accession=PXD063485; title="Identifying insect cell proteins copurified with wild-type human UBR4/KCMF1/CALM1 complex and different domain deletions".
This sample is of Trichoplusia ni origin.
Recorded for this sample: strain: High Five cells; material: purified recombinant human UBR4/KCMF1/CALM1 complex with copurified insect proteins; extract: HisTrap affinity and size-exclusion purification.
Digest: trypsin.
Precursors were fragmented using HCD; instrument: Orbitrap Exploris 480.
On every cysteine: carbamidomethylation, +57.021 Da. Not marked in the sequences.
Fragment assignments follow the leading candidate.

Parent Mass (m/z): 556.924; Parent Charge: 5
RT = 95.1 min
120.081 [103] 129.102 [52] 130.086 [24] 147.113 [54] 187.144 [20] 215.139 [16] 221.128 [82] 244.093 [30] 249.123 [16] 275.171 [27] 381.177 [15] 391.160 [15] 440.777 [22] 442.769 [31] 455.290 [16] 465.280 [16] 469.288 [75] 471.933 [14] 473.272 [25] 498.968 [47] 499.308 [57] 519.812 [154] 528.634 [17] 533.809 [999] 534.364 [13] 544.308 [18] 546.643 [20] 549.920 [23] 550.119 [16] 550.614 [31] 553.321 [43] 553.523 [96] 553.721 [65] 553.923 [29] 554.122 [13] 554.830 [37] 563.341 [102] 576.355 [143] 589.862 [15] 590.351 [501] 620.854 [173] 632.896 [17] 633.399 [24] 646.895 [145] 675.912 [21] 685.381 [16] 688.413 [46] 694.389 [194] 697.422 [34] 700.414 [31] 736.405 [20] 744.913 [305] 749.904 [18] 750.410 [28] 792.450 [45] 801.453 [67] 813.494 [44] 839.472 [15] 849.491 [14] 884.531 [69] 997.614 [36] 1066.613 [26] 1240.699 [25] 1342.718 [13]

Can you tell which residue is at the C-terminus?
The residue is lysine (K).

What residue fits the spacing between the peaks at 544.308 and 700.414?
With a residue mass of 156.101, arginine (R) matches the gap of 156.106.

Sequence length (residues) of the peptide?
It has 27 residues.

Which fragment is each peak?
147.11 is y1 +K, 275.17 is y3 +GA, 473.27 is y5 +PT, 544.31 is y6 +A, 700.41 is y7 +R, 813.49 is y8 +L, 884.53 is y9 +A, 442.77 is y9(2+), 997.61 is y10 +L, 499.31 is y10(2+), 563.34 is y11(2+) +Q, 1240.70 is y12 +D, 620.85 is y12(2+), 694.39 is y13(2+) +F, 744.91 is y14(2+) +T, 801.45 is y15(2+) +L, 440.78 is b9(2+), 469.29 is b10(2+) +G, 1066.61 is b11 +E, 533.81 is b11(2+), 590.35 is b12(2+) +I, 646.90 is b13(2+) +L, 697.42 is b14(2+) +T, 465.28 is b14(3+), 129.10 is y1-H2O, 130.09 is y1-NH3, 554.83 is y11-NH3(2+), 685.38 is y13-H2O(2+), 736.41 is y14-NH3(2+), 792.45 is y15-H2O(2+), 688.41 is b14-H2O(2+), 553.32 is prec-H2O(5+), 553.52 is prec-NH3(5+), 187.14 is internal LT-CO, 215.14 is internal LT, 221.13 is internal TF-CO, 244.09 is internal DQ, 249.12 is internal TF, 391.16 is internal FDQ, 120.08 is imm. F, 553.72 is prec-NH3(5+) iso1, 553.92 is prec-NH3(5+) iso2, 554.12 is prec-NH3(5+) iso3

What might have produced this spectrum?
ARARILAAGGEILTFDQLALRAPTGAK 99%

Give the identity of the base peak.
m/z: 533.809 | Ion: b11(2+) | Description: the first 11 residues (ARARILAAGGE), charge 2+